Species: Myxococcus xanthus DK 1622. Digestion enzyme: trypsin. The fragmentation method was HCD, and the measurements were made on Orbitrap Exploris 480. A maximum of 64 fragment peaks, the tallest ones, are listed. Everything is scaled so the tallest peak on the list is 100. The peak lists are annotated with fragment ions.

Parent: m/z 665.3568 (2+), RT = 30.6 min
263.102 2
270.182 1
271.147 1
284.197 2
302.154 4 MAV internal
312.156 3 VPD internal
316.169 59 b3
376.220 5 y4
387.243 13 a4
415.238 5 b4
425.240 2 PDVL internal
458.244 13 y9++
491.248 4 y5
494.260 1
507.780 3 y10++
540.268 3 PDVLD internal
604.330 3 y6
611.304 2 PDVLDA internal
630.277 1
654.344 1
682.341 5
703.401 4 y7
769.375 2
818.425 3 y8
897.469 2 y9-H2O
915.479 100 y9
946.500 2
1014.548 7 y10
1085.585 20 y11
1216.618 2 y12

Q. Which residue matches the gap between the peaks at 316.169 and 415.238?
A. Spacing 99.069 -> valine (V), residue mass 99.068.

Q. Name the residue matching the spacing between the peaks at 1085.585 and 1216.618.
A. The spacing of 131.033 matches methionine (M), whose residue mass is 131.040.

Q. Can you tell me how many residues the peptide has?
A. 13 residues in total.

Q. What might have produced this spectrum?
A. LMAVPDVLDAASK, almost certain, 99%

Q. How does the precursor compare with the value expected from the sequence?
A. The expected m/z is 665.3578, making the error -1.5 ppm.

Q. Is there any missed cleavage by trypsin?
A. None present.